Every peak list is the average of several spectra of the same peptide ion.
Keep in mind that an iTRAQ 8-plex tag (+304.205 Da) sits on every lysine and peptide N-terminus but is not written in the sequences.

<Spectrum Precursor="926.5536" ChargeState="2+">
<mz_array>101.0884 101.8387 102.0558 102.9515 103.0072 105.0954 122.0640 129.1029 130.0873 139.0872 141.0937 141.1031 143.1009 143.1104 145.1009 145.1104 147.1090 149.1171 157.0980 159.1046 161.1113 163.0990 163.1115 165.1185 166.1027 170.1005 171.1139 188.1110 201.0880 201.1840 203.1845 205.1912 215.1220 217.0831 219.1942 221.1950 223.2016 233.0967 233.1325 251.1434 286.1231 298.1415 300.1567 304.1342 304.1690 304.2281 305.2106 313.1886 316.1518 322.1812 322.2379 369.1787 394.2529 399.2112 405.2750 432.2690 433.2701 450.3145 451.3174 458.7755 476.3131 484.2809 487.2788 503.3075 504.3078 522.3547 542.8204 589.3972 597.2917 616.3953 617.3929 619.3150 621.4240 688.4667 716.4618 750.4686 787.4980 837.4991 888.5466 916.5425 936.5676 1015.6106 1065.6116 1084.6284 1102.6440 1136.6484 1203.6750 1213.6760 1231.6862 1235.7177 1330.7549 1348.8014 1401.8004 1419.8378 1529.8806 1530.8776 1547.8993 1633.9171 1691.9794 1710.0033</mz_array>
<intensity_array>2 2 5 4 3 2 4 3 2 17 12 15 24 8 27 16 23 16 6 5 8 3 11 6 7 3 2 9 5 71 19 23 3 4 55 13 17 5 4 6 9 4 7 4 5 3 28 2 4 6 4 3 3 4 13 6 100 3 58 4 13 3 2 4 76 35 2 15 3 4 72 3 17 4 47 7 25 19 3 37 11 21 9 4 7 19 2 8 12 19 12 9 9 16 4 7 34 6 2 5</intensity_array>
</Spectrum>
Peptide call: QAIVAEVSEVAK
Chance of being right: 99%
Modifications: only the fixed ones
Calculated mass: 1851.0927 Da
Backbone bonds with an ion: 11 of 11
Protein: Large ribosomal subunit protein uL10 (rplJ, P0A7J3)
Protein positions: 9-20
Species: Escherichia coli
Residues whose order the peaks leave open: none
Fragment assignments: 451.3174: y1; 522.3547: y2; 621.4240: y3; 750.4686: y4; 837.4991: y5; 936.5676: y6; 1065.6116: y7; 1136.6484: y8; 1235.7177: y9; 1348.8014: y10; 1419.8378: y11; 433.2701: b1; 504.3078: b2; 617.3929: b3; 716.4618: b4; 787.4980: b5; 916.5425: b6; 1015.6106: b7; 1102.6440: b8; 1231.6862: b9; 1330.7549: b10; 1401.8004: b11; 487.2788: b2-NH3; 1084.6284: b8-H2O; 1213.6760: b9-H2O; 405.2750: a1; 476.3131: a2; 589.3972: a3; 688.4667: a4; 888.5466: a6; 1203.6750: a9; 171.1139: int VA; 201.0880: int AE; 217.0831: int SE; 298.1415: int EVS-H2O; 300.1567: int VAE; 316.1518: int EVS; 102.0558: E immonium; 305.2106: intact tag

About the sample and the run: Sample species: Escherichia coli. Fragmentation mode: HCD.